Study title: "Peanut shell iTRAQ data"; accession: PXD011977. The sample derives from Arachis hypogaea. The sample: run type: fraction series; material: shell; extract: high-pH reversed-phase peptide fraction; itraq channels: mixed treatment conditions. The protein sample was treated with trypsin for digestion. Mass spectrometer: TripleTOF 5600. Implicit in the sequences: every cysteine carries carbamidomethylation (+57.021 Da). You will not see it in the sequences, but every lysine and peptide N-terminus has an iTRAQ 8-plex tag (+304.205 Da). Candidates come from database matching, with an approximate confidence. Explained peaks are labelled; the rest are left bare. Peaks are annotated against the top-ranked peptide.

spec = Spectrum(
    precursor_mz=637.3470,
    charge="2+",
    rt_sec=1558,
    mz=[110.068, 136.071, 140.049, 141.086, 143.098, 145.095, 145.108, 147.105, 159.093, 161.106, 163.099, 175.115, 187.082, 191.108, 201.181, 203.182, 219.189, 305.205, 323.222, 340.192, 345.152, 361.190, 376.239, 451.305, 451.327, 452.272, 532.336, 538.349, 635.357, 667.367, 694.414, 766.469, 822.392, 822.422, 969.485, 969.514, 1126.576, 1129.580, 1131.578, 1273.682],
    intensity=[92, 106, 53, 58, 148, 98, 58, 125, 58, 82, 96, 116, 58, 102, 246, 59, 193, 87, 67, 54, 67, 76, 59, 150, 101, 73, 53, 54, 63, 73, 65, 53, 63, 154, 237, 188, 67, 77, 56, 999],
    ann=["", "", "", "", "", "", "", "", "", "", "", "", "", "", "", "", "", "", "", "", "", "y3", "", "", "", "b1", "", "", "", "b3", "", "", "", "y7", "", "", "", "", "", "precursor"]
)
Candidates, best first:
  FSQVFGER, 0.90
Elemental formula: C51[13C]7H88N15[15N]O16
Intensity explained: 29%
Bond coverage: 3 of 7
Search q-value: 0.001
Precursor neutral mass: 1272.679 Da